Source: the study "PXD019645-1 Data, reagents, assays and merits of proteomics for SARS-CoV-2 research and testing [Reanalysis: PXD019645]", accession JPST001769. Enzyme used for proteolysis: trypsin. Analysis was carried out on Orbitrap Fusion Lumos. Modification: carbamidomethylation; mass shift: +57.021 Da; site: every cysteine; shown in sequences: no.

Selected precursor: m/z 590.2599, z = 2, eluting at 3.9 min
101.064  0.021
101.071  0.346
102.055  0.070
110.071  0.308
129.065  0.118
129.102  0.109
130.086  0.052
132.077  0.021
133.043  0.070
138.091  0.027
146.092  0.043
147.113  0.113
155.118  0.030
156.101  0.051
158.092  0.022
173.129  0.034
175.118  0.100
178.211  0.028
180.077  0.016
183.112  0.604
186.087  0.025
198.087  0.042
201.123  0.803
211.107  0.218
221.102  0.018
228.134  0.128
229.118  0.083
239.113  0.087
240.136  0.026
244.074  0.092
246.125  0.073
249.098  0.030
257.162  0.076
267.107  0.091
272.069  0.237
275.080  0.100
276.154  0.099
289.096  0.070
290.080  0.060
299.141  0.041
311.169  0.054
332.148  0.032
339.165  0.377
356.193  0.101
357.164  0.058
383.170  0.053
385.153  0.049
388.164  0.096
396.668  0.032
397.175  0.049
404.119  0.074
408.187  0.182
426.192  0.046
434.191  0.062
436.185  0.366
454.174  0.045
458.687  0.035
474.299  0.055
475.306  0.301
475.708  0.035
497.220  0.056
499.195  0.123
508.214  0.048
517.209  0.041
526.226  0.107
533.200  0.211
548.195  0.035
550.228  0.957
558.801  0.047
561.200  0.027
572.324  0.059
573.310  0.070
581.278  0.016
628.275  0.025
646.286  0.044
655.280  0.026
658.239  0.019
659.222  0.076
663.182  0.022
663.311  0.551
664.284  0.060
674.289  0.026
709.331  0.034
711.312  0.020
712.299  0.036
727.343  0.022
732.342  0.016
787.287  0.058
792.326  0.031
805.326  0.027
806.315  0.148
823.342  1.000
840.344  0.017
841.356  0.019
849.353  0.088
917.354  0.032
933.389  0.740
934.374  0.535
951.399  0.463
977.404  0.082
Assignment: EVQCINCEK - confident
PTMs: only the fixed ones; Elemental formula: C46H78N14O18S2; Calculated monoisotopic mass: 1178.5060 Da; Precursor error: -0.6 ppm; Matched intensity: 66%; Cleavages seen: 7 of 8; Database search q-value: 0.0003; Measured neutral mass: 1178.505 Da
Ions assigned: 147.11 y1 +K | 276.15 y2 +E | 436.19 y3 +C | 550.23 y4 +N | 663.31 y5 +I | 823.34 y6 +C | 951.40 y7 +Q | 229.12 b2 +EV | 517.21 b4 +QC | 129.10 y1-H2O | 130.09 y1-NH3 | 533.20 y4-NH3 | 267.11 y4-NH3(2+) | 646.29 y5-NH3 | 805.33 y6-H2O | 806.32 y6-NH3 | 933.39 y7-H2O | 934.37 y7-NH3 | 211.11 b2-H2O | 339.17 b3-H2O | 499.20 b4-H2O | 102.06 a1 | 201.12 a2 | 228.13 internal-VQ | 272.07 internal-CE-H2O | 275.08 internal-NC | 289.10 internal-QC | 290.08 internal-CE | 388.16 internal-VQC | 548.20 internal-CINC | 101.07 imm. Q | 133.04 imm. C(cam)